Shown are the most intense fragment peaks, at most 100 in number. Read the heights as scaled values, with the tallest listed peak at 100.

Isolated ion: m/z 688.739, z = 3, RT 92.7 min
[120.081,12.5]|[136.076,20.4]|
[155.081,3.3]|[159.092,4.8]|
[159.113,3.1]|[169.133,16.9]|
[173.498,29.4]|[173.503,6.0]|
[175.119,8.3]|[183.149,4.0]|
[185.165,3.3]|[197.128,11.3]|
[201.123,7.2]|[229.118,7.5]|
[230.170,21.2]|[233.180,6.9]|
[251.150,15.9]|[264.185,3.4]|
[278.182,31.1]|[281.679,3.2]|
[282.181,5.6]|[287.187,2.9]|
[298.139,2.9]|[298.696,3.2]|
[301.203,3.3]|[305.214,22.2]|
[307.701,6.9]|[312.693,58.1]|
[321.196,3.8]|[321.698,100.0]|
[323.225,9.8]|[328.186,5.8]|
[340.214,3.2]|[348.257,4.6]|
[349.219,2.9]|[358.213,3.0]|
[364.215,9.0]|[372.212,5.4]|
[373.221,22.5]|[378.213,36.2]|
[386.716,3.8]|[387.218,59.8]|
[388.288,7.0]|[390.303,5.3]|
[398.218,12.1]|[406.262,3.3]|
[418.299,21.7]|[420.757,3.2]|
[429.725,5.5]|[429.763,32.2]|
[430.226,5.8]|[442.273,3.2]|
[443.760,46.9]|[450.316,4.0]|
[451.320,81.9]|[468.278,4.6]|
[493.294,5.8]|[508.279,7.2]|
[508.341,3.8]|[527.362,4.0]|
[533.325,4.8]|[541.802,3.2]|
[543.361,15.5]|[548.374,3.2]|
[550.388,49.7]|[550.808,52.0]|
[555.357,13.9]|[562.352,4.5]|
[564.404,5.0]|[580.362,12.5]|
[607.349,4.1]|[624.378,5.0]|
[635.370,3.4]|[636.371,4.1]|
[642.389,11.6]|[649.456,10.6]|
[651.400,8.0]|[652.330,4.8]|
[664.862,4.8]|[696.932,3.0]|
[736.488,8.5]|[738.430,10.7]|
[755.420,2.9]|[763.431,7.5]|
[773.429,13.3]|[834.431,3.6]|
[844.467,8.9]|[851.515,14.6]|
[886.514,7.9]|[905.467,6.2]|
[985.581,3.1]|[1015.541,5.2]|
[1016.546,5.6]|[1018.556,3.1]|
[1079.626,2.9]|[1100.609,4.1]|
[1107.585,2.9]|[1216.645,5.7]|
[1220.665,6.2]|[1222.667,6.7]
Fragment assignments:
451.32 y1
550.39 y2
649.46 y3
736.49 y4
851.52 y5
1079.63 y7
418.30 b1
555.36 b2
278.18 b2++
642.39 b3
321.70 b3++
773.43 b4
387.22 b4++
886.51 b5
443.76 b5++
985.58 b6
493.29 b6++
1100.61 b7
550.81 b7++
607.35 b8++
664.86 b9++
624.38 b3-H2O
312.69 b3-H2O++
378.21 b4-H2O++
541.80 b7-H2O++
390.30 a1
527.36 a2
201.12 internal DL-CO
229.12 internal DL
328.19 internal IVD
305.21 intact tag
Putative peptide: [+304.2071]-LHSMIVDLDSVVK[+304.2071]
Certainty: 0.99
PTMs: a TMTpro tag on the N-terminus and a TMTpro tag on K13
Molecular formula: C80[13C]14H160N18[15N]4O26S
Calculated monoisotopic mass: 2063.1946 Da
Share of listed intensity explained: 58%
Protein: MICOS complex subunit Mic60 (Immt, Q3KR86)
Species: Rattus norvegicus
Residues the ladder does not order: none

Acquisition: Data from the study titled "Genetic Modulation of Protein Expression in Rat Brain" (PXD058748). organism=Rattus norvegicus. The sample: material: whole brain. Proteins were digested with trypsin. For these measurements the instrument was Orbitrap Fusion and fragmentation was done by HCD.